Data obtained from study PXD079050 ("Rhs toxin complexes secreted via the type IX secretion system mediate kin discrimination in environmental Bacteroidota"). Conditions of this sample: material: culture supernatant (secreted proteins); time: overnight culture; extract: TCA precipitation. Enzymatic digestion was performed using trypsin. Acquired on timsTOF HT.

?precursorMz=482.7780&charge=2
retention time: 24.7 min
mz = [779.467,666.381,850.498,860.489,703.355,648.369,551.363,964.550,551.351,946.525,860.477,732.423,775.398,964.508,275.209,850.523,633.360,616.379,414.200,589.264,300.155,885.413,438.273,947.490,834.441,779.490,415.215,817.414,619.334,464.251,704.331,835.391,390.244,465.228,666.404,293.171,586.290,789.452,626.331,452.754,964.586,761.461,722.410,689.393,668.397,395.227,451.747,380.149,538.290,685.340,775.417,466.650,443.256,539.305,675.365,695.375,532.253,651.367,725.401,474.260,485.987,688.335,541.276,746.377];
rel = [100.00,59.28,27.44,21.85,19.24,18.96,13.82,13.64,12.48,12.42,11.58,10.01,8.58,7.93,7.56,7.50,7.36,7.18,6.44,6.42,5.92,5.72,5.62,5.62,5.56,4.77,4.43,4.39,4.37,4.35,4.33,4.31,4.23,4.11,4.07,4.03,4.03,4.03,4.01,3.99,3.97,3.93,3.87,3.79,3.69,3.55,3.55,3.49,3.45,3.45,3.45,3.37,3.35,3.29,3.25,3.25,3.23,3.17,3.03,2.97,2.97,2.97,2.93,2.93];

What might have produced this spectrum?
NALDLYKK 99%

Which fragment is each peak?
275.209	y2
300.155	int(ALD)
390.244	y6 2+
414.200	b4
438.273	y3
474.260	precursor-NH3 2+
551.351	y4
648.369	y5-H2O
666.381	y5
761.461	y6-H2O
779.467	y6
850.498	y7
964.550	precursor

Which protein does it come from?
Histidine kinase (D1631_08565, A0A3M7TFV6), residues 219 to 226; the same sequence is also encoded elsewhere (other genes: 1).

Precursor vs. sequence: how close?
We calculate m/z 482.7767, so the error is +2.6 ppm.